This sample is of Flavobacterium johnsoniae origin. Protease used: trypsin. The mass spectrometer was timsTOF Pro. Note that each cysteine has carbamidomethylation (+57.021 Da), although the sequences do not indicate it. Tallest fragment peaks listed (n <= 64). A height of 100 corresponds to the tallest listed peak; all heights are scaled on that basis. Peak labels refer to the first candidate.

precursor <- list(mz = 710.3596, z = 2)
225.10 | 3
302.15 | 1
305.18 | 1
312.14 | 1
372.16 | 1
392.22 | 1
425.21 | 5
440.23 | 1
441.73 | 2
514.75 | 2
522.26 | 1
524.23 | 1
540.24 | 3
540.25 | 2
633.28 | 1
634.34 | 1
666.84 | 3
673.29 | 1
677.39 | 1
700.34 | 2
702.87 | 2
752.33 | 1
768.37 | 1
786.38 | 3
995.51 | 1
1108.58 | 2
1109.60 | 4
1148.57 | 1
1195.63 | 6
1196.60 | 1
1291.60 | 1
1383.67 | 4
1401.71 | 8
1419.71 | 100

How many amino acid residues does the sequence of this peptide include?
It contains 13 residues.

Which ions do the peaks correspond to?
225.10: b2+
305.18: y3+
312.14: b3+
392.22: y4+
425.21: b4+
514.75: b9++
540.24: b5+
634.34: y6+
666.84: y12++
768.37: b7-H2O+
786.38: b7+
995.51: y9+
1108.58: y10+
1195.63: y11+
1419.71: precursor+

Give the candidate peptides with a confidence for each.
{"SHSIDFVIESTGK": "high"}

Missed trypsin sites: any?
No site was missed.

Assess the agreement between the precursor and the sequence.
Error in ppm: +0.3 (calculated m/z 710.3594).

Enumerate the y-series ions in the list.
y3, y4, y6, y9, y10, y11 and y12.